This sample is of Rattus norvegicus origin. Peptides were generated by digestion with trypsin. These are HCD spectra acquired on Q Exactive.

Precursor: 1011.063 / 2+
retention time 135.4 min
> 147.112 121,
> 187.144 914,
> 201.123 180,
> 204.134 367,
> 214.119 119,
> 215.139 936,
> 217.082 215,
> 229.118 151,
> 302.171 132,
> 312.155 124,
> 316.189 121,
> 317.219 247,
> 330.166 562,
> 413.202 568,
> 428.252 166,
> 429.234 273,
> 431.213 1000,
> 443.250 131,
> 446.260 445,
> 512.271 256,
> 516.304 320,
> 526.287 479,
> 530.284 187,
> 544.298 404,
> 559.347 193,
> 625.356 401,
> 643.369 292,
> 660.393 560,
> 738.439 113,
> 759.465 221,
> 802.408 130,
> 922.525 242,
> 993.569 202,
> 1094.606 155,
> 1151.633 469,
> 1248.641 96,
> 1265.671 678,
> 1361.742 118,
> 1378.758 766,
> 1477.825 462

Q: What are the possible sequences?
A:
  TITDIVLNGTAYVTIEIGK (very high)

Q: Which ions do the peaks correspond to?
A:
y1 147.11
a2 187.14
internal-VT 201.12
y2 204.13
b2 215.14
internal-TD 217.08
internal-DI 229.12
internal-ITD-H2O 312.16
b3 316.19
y3 317.22
internal-ITD 330.17
b4-H2O 413.20
y4-H2O 428.25
y4-NH3 429.23
b4 431.21
internal-ITDI 443.25
y4 446.26
a5 516.30
b5-H2O 526.29
b5 544.30
y5 559.35
b6-H2O 625.36
b6 643.37
y6 660.39
b7-H2O 738.44
y7 759.47
y8 922.53
y9 993.57
y10 1094.61
y11 1151.63
y12-NH3 1248.64
y12 1265.67
b13 1361.74
y13 1378.76
y14 1477.83

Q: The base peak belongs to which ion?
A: For m/z 431.213, the assignment is b4: the first 4 residues (TITD), charge 1+.